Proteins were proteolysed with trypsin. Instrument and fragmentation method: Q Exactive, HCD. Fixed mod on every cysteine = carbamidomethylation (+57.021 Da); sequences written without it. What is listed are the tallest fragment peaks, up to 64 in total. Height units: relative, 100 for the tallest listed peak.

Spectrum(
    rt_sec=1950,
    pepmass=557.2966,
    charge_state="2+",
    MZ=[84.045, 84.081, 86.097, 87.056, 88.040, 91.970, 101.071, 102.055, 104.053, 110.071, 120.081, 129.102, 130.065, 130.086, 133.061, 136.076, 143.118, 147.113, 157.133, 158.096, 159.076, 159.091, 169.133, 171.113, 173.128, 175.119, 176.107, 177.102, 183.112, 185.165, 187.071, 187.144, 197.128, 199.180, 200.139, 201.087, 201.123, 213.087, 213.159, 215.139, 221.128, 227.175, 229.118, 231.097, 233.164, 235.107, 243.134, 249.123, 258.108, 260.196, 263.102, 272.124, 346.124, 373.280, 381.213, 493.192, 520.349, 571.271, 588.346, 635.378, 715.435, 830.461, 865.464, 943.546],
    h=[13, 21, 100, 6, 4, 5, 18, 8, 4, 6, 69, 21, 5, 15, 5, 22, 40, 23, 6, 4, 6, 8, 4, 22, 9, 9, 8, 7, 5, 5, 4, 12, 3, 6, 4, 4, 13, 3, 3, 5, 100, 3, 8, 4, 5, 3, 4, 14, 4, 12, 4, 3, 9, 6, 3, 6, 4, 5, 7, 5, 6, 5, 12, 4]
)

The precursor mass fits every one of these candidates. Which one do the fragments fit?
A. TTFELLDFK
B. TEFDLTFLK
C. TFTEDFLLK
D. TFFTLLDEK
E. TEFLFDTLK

Candidate C, TFTEDFLLK. Tally of matched b and y ions: 2 for A, 4 for B, 7 for C, 3 for D and 3 for E.

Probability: 99%
Identified fragments:
m/z 147.113: y(1)
m/z 260.196: y(2)
m/z 373.280: y(3)
m/z 520.349: y(4)
m/z 635.378: y(5)
m/z 865.464: y(7)
m/z 249.123: b(2)
m/z 129.102: y(1)-H2O
m/z 130.086: y(1)-NH3
m/z 221.128: a(2)
m/z 199.180: internal LL-CO
m/z 213.087: internal TE-H2O
m/z 227.175: internal LL
m/z 231.097: internal TE
m/z 235.107: internal DF-CO
m/z 263.102: internal DF
m/z 346.124: internal TED
m/z 493.192: internal FTED
m/z 84.045: Imm-E-H2O
m/z 84.081: Imm-K-NH3
m/z 86.097: Imm-L/I
m/z 88.040: Imm-D
m/z 102.055: Imm-E
m/z 120.081: Imm-F